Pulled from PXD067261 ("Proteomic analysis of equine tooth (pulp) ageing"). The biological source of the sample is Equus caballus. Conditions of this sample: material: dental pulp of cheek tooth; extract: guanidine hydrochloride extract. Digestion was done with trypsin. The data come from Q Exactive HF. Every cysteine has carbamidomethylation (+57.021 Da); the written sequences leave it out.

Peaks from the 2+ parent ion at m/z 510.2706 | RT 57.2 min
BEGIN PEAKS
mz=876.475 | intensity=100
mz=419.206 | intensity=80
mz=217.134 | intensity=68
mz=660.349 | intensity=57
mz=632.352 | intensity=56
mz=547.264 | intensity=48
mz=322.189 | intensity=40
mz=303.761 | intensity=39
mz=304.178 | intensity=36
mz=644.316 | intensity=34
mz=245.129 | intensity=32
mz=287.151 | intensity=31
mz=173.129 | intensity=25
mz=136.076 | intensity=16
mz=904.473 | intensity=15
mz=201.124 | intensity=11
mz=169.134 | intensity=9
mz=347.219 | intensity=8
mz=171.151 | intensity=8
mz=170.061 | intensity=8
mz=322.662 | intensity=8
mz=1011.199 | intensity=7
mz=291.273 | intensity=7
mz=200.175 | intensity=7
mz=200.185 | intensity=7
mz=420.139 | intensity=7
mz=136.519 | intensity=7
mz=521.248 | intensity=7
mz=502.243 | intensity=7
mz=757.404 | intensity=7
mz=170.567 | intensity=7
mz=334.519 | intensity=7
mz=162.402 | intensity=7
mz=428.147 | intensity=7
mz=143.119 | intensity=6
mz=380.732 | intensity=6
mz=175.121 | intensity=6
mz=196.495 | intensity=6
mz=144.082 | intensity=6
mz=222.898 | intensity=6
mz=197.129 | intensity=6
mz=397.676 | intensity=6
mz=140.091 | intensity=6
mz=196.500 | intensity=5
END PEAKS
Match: FRDQLPFP, very high
Elemental formula: C49H70N12O12; Theoretical neutral mass: 1018.5236 Da; Mass error: +3.0 ppm; Matched intensity: 53%; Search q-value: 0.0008; Measured neutral mass: 1018.527 Da
Annotation:
245.129 → y2-H2O
287.151 → b2-NH3
304.178 → b2
419.206 → b3
547.264 → b4
632.352 → a5
660.349 → b5
757.404 → b6
876.475 → a7
904.473 → b7